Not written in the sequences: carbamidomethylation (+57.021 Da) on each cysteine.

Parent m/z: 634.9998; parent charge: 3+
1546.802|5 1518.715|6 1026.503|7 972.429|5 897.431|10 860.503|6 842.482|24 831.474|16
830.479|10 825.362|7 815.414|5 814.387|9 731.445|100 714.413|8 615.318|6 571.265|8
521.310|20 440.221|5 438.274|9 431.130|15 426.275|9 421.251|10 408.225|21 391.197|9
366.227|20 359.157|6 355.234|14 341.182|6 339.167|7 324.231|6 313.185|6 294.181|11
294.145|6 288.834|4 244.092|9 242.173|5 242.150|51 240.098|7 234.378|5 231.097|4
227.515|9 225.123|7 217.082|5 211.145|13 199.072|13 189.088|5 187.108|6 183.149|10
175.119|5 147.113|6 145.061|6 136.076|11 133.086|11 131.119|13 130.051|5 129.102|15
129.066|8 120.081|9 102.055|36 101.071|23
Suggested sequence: IQLAGSEDTEQPLLNFK, confident, 99%
Formula: C84H135N21O29; Precursor mass error: +2.2 ppm; Bond coverage: 9 of 16; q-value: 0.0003; Precursor neutral mass: 1901.978 Da; Residues whose order the peaks leave open: I1-Q2, G5-D8, T9-Q11, P12-L13
Fragment annotation: 101.07 [imm(Q)], 102.06 [imm(E)], 120.08 [imm(F)], 129.07 [int(AG)], 129.10 [y1-H2O+], 145.06 [int(GS)], 147.11 [y1+], 183.15 [int(PL-CO)], 189.09 [int(SE-CO)], 199.07 [int(SE-H2O)], 211.15 [int(PL)], 217.08 [int(SE)], 225.12 [b2-NH3+], 231.10 [int(TE)], 242.15 [b2+], 294.18 [y2+], 313.19 [int(QLA)], 324.23 [int(PLL)], 355.23 [b3+], 359.16 [int(TEQ)], 366.23 [y6++], 391.20 [y3-NH3+], 408.23 [y3+], 426.28 [b4+], 438.27 [int(PLLN)], 521.31 [y4+], 714.41 [y6-NH3+], 731.45 [y6+], 814.39 [b8+], 842.48 [y7-NH3+], 897.43 [b9-H2O+]

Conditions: The origin of the sample is Saccharomyces cerevisiae. Recorded for this sample: material: mitochondria. The digest was prepared with trypsin. Instrument used: Orbitrap Exploris 480.